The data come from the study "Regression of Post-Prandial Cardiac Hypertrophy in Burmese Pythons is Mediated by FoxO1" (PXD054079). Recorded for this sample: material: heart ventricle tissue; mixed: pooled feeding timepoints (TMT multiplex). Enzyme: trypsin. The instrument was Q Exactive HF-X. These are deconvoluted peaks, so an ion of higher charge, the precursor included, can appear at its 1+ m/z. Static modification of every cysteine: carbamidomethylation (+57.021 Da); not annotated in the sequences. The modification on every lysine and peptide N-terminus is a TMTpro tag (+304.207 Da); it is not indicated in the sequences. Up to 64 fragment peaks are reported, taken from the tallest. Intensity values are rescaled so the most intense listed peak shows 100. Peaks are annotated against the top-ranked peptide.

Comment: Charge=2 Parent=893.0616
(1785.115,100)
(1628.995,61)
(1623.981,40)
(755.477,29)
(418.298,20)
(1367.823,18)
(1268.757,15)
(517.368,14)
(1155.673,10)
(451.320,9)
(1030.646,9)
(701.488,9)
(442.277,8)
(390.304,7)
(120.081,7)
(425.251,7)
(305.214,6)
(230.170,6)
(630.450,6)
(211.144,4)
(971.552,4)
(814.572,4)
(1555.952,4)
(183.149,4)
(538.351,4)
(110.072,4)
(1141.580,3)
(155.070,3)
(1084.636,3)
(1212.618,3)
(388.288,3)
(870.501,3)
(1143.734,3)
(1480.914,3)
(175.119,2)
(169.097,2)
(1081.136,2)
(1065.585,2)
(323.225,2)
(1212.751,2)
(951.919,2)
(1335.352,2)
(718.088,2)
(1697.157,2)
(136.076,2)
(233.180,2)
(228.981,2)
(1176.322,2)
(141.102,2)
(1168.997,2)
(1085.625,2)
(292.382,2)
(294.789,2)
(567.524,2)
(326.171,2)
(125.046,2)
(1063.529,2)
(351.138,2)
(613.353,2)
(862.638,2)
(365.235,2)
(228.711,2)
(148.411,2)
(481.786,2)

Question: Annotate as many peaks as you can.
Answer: 175.12 is y1 | 305.21 is whole tag | 390.30 is a1 | 418.30 is b1 | 425.25 is y4-17 | 442.28 is y4 | 517.37 is b2 | 630.45 is b3 | 701.49 is b4 | 755.48 is y7 | 814.57 is b5 | 870.50 is y8 | 971.55 is y9 | 1030.65 is b7 | 1084.64 is y10 | 1143.73 is b8 | 1155.67 is y11 | 1212.75 is b9-18 | 1268.76 is y12 | 1367.82 is y13 | 1785.12 is parent

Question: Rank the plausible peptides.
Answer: IVLAITDLSLPLGR - confident, 99%

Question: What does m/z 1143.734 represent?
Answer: m/z: 1143.734 | Ion: b8 | Description: the first 8 residues (IVLAITDL), charge 1+

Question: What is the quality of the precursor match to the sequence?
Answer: The computed m/z is 893.0621; the error is therefore -0.5 ppm.

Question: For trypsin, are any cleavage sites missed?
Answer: None present.

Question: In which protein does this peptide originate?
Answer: Mediator of RNA polymerase II transcription subunit 24 (MED24, A0A9F2KUW2), residues 970 to 983.